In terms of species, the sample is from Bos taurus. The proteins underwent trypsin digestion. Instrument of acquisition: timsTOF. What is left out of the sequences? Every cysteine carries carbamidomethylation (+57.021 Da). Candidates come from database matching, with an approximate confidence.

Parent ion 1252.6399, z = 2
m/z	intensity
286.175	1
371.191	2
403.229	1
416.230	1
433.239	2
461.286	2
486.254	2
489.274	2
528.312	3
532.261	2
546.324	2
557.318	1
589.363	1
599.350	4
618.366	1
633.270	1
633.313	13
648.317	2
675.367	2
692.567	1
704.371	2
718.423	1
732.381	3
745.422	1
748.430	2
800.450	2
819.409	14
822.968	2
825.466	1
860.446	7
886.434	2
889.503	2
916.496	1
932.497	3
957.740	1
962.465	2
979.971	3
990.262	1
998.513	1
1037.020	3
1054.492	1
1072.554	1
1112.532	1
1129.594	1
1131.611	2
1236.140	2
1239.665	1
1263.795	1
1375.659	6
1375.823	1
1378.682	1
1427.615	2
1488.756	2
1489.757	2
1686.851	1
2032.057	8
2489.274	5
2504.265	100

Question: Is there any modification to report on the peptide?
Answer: None.

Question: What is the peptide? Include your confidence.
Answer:
1. FLTALAQDGVINEEAISVTELDR: firm, 99%

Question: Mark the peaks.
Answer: internal LTA (286.175), y3 (403.229), b4 (433.239), b5-H2O (528.312), y4 (532.261), b5 (546.324), b6-H2O (599.350), y5 (633.313), y6 (732.381), b7 (745.422), y7 (819.409), b8 (860.446), y8 (932.497), y18 2+ (979.971), b10-H2O (998.513), b11 (1129.594), y12 (1375.659), y13 (1488.756), y13 isotope (1489.757), p (2504.265)